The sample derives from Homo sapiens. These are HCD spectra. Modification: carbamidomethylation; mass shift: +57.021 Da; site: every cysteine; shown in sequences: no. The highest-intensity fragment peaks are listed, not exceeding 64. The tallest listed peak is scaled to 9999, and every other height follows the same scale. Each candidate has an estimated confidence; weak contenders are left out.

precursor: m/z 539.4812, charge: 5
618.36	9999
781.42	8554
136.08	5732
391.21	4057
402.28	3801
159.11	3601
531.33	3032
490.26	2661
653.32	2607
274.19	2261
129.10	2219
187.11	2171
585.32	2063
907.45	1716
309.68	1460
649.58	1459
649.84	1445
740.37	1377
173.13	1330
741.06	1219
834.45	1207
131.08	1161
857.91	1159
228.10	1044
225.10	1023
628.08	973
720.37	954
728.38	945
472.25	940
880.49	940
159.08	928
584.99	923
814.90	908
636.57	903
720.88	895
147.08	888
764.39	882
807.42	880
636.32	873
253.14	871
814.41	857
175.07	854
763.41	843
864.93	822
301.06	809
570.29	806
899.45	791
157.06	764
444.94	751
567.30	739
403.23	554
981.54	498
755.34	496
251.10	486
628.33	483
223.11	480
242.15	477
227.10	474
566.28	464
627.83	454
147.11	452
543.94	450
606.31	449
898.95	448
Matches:
#1 VSSAESHKDLGKKDTETVYSEVRK (confidence 0.90)
Calculated monoisotopic mass: 2692.3668 Da
Explained intensity: 63%
Bonds covered: 11 of 23
Protein match: Platelet endothelial cell adhesion molecule (PECAM1, P16284)
Protein positions: 695-718
Organism: Homo sapiens
Observed mass: 2692.370 Da
Residues whose order the peaks leave open: V1-S2, A4-D9, L10-D14, T15-E16, V22-R23
Peak labels: 129.10 [y(1)-H2O], 131.08 [int. SA-CO], 136.08 [imm(Y)], 147.08 [int. SS-CO], 147.11 [y(1)], 157.06 [int. SS-H2O], 159.08 [int. SA], 159.11 [a(2)], 175.07 [int. SS], 187.11 [b(2)], 223.11 [int. YS-CO], 225.10 [int. SH], 251.10 [int. YS], 309.68 [y(5)++], 391.21 [y(6)++], 402.28 [y(3)], 472.25 [int. SEVR], 531.33 [y(4)], 584.99 [y(15)+++], 606.31 [y(10)++], 618.36 [y(5)], 763.41 [y(6)-H2O], 764.39 [y(6)-NH3], 781.42 [y(6)], 807.42 [y(21)+++], 880.49 [y(7)], 898.95 [b(17)-NH3++], 899.45 [b(17)-NH3++ isotope], 907.45 [b(17)++], 981.54 [y(8)]